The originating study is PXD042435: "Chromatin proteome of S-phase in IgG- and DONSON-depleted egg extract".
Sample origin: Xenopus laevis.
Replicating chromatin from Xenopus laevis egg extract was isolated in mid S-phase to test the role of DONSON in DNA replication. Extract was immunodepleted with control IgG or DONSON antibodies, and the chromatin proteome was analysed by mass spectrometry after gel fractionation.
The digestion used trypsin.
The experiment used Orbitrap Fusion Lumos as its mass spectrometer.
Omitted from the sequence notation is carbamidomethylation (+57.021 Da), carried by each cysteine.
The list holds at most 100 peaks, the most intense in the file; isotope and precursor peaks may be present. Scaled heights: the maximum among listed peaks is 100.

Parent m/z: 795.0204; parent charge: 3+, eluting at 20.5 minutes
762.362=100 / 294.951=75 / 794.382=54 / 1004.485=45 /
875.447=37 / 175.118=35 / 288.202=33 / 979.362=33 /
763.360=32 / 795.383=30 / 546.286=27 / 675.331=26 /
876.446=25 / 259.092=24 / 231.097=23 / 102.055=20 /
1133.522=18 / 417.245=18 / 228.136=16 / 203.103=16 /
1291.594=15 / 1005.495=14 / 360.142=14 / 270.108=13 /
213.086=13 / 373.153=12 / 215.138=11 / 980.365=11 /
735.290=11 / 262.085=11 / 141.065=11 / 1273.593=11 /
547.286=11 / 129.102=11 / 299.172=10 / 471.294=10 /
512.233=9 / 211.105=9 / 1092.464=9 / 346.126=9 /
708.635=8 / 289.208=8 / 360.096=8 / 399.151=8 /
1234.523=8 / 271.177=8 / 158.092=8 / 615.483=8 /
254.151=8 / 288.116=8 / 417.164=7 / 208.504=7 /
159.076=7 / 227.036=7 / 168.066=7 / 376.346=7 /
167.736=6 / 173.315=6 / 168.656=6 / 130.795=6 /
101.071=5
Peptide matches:
* M[+15.9949]NKTEDDELGTEELSEEELR (prob. 0.99)
PTMs: oxidation on M1
Elemental formula: C95H155N25O44S
Monoisotopic mass: 2382.0380 Da
Precursor error: +0.6 ppm
Backbone bonds with an ion: 13 of 19
Source protein: DNA replication licensing factor mcm7-B (mcm7-b, Q7ZXB1)
Protein's organism: Xenopus laevis
Neutral mass: 2382.039 Da
What each peak is:
175.118,y1
288.202,y2
417.245,y3
546.286,y4
675.331,y5
762.362,y6
875.447,y7
1004.485,y8
1133.522,y9
1291.594,y11
262.085,b2
735.290,b6
979.362,b8
158.092,y1-NH3
271.177,y2-NH3
1273.593,y11-H2O
373.153,b3-NH3
141.065,int GT-H2O
159.076,int GT
203.103,int TE-CO
213.086,int TE-H2O
231.097,int TE
259.092,int EE
270.108,int GTE-H2O
288.116,int GTE
346.126,int TED
360.142,int TEE
417.164,int GTEE
102.055,imm. E
289.208,y2 isotope
547.286,y4 isotope
763.360,y6 isotope
876.446,y7 isotope
980.365,b8 isotope
1005.495,y8 isotope